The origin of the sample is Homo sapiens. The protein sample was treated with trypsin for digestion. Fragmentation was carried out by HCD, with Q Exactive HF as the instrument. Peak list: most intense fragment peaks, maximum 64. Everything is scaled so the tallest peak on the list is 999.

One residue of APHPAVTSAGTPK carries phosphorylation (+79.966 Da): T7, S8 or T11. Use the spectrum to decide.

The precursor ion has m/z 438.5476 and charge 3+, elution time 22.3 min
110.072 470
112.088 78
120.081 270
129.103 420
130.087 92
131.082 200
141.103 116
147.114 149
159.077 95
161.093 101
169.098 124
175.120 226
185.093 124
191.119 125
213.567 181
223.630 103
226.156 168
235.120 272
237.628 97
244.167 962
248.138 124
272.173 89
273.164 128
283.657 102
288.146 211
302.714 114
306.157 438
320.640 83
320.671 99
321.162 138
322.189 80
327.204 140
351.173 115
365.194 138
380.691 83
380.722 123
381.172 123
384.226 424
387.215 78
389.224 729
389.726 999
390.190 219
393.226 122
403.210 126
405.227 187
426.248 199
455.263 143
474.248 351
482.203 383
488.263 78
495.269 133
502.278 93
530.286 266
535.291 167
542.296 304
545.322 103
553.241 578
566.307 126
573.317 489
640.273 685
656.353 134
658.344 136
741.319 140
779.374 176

The modification lies on T11, hence APHPAVTSAGT[Phospho]PK. Checked against y4 at 482.203 and y5 at 553.241: T11 fits, no fit for S8. When tested against y4 at 482.203, y5 at 553.241 and y6 at 640.273, the placement at T11 holds and the placement at T7 does not.

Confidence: 99%
Peak annotations:
imm. H 110.072
y1-H2O 129.103
y1-NH3 130.087
int. SA-CO 131.082
a2 141.103
y1 147.114
int. SA 159.077
b2 169.098
y2-H2O 226.156
int. PH 235.120
b5++ 237.628
y2 244.167
b3-H2O 288.146
b3 306.157
y6++ 320.640
y3-H3PO4 327.204
y4-H3PO4 384.226
b4 403.210
int. HPAV 405.227
y5-H3PO4 455.263
b5 474.248
y4 482.203
int. PHPAV 502.278
y6-H3PO4 542.296
a6 545.322
y5 553.241
b6 573.317
y6 640.273
b7-H2O 656.353
y7 741.319